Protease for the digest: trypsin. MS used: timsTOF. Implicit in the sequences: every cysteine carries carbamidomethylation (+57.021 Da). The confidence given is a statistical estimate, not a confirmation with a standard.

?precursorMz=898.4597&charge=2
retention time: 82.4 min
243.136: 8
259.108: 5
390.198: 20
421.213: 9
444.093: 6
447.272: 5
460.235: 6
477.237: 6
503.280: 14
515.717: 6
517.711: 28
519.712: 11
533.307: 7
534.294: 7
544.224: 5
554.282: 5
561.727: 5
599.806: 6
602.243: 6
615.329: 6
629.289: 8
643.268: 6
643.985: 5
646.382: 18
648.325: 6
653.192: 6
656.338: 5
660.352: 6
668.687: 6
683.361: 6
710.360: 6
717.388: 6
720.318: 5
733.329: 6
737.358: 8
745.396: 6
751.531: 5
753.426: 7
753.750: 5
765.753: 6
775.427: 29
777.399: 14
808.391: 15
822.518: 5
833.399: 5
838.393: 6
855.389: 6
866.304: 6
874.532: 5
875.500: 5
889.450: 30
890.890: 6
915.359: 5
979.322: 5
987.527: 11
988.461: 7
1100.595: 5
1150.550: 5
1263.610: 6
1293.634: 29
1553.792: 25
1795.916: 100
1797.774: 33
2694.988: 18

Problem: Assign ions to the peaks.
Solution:
* 243.14 = b2+
* 390.20 = b3+
* 503.28 = b4+
* 533.31 = y5+
* 646.38 = y6+
* 737.36 = b6+
* 745.40 = y14-CH4SO++
* 775.43 = y7+
* 777.40 = y14++
* 808.39 = b7+
* 833.40 = y15-NH3++
* 889.45 = parent-H2O++
* 1150.55 = b10+
* 1263.61 = b11+
* 1293.63 = y12+
* 1553.79 = y14+
* 1795.92 = parent+

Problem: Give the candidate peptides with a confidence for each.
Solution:
* LEFLSM[+15.9949]ANVELSSLAR, high

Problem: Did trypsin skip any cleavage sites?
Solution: No missed sites.

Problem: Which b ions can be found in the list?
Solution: b2, b3, b4, b6, b7, b10 and b11.